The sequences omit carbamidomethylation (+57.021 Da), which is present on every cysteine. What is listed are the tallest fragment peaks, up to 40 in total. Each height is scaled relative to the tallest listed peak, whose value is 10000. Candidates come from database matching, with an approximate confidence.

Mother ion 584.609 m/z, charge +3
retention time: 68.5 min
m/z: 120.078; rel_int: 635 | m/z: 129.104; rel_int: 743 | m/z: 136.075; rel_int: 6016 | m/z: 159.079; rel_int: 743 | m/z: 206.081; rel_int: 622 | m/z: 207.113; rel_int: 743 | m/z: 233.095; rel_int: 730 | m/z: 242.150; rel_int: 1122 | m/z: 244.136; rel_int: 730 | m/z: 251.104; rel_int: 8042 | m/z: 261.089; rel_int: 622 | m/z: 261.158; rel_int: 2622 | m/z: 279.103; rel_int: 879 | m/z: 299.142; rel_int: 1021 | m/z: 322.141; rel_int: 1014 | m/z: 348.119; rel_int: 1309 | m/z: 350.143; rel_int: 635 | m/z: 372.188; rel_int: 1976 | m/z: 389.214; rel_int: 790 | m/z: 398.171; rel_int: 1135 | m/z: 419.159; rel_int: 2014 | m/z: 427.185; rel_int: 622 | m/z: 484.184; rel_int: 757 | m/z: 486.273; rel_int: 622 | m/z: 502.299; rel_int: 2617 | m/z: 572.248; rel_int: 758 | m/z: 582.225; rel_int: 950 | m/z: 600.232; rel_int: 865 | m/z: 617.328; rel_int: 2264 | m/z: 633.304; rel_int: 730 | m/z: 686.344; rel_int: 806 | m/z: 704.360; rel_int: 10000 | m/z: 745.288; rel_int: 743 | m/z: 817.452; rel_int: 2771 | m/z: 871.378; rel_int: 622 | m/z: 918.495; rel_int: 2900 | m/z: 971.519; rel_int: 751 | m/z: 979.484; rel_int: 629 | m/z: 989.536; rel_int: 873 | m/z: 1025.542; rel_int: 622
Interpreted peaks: 261.158 is y2 +NK; 389.214 is y3 +Q; 502.299 is y4 +L; 617.328 is y5 +D; 704.360 is y6 +S; 817.452 is y7 +I; 918.495 is y8 +T; 989.536 is y9 +A; 279.103 is b2 +DY; 600.232 is b5 +SAY; 129.104 is y1-H2O; 372.188 is y3-NH3; 686.344 is y6-H2O; 971.519 is y9-H2O; 486.273 is y9-H2O^2; 261.089 is b2-H2O; 348.119 is b3-H2O; 419.159 is b4-H2O; 582.225 is b5-H2O; 745.288 is b6-H2O; 251.104 is a2; 159.079 is internal-SA; 242.150 is internal-LQ; 322.141 is internal-YSA; 398.171 is internal-AYY; 136.075 is imm. Y
Call: DYSAYYATISDLQNK, firm
Mods: none
Chemical formula: C78H114N18O28
Calculated monoisotopic mass: 1750.8050 Da
Cleavages seen: 10 of 14
Residues the ladder does not order: D1-Y2, S3-Y5, N14-K15

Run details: Species: Cyprinus carpio. Experimental condition: material: skin mucus; treatment: Ichthyophthirius multifiliis exposure by cohabitation; time: 1 day post-exposure; group: exposed 1 day. Digested with trypsin. Acquisition was done on TripleTOF 5600.